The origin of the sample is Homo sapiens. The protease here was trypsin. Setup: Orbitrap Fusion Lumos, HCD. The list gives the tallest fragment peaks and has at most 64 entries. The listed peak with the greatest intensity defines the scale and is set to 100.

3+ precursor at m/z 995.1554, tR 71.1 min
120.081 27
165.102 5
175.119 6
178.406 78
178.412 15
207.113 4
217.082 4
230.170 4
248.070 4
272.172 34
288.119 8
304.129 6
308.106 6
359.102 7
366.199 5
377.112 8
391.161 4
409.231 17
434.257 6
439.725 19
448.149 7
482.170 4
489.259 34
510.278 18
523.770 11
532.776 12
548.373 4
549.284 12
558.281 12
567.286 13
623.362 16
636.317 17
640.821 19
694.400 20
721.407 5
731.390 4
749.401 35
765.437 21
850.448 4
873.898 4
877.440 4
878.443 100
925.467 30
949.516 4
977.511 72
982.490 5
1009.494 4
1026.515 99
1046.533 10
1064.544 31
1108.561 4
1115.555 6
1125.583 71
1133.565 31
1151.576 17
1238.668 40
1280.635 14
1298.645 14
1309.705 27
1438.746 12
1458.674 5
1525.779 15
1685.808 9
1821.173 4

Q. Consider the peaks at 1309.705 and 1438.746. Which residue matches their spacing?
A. With a residue mass of 129.043, glutamate (E) matches the gap of 129.041.

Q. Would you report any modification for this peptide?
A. Yes, specifically a TMTpro tag on the N-terminus, carbamidomethylation on C10 and carbamidomethylation on C17.

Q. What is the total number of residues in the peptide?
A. Residues: 24.

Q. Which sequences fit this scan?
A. (tmtpro)-EDSLEVSSFC(cam)SEALVTC(cam)AALTHPR 99%

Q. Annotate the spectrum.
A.
y1	175.119
y2	272.172
y3	409.231
y4	510.278
y5	623.362
y6	694.400
y7	765.437
y8	925.467
y9	1026.515
y10	1125.583
y11	1238.668
y12	1309.705
y13	1438.746
y14	1525.779
y15	1685.808
b1	434.257
b2	549.284
b3	636.317
b4	749.401
b5	878.443
b6	977.511
b7	1064.544
b8	1151.576
b9	1298.645
b10	1458.674
y9-NH3	1009.494
y10-NH3	1108.561
b4-H2O	731.390
b7-H2O	1046.533
b8-H2O	1133.565
b9-H2O	1280.635
a4	721.407
a5	850.448
a6	949.516
internal-SE	217.082
internal-C(cam)S	248.070
internal-SEA	288.119
internal-FC(cam)	308.106
internal-C(cam)SE-H2O	359.102
internal-C(cam)SE	377.112
internal-C(cam)SEA	448.149
internal-SSFC(cam)	482.170
F immonium	120.081